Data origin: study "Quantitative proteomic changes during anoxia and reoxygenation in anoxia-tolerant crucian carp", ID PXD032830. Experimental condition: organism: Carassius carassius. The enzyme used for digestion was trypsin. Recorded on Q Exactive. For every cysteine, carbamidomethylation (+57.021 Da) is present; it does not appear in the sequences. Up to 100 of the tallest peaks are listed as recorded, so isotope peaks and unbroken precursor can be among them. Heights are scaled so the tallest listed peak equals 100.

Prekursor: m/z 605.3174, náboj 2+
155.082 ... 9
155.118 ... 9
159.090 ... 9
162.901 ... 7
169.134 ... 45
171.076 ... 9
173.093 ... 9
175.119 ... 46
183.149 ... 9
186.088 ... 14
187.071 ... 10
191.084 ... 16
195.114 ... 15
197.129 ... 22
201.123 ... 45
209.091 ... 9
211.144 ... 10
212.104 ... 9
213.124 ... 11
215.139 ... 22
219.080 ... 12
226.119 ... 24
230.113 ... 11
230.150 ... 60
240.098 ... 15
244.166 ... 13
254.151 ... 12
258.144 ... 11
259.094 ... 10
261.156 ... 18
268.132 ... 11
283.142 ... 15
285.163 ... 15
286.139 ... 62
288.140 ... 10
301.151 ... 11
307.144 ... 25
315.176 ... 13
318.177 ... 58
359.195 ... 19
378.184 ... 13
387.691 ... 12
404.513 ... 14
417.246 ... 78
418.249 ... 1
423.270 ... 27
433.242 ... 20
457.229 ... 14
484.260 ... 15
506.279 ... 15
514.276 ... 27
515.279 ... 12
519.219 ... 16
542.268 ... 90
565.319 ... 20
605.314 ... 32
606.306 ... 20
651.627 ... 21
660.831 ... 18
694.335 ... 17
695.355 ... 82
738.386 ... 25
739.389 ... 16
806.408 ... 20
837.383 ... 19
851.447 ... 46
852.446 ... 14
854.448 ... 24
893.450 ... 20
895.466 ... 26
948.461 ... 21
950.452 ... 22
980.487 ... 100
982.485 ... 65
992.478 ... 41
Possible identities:
1. TKEGVMFVGNK (secure)
Theoretical neutral mass: 1208.6223 Da; Error: -1.7 ppm; Cleavages seen: 6 of 10; Order taken from the database: T1-K2, G4-V5, M6-F7, N10-K11
Ions assigned: y2 at 261.16 | y3 at 318.18 | y4 at 417.25 | y6 at 695.36 | y8 at 851.45 | y9 at 980.49 | b2 at 230.15 | b3 at 359.20 | b5 2+ at 258.14 | y3-NH3 at 301.15 | b2-NH3 at 213.12 | internal-EGV at 286.14 | internal-GVM at 288.14 | internal-VMF at 378.18 | y4 isotope at 418.25 | y8 isotope at 852.45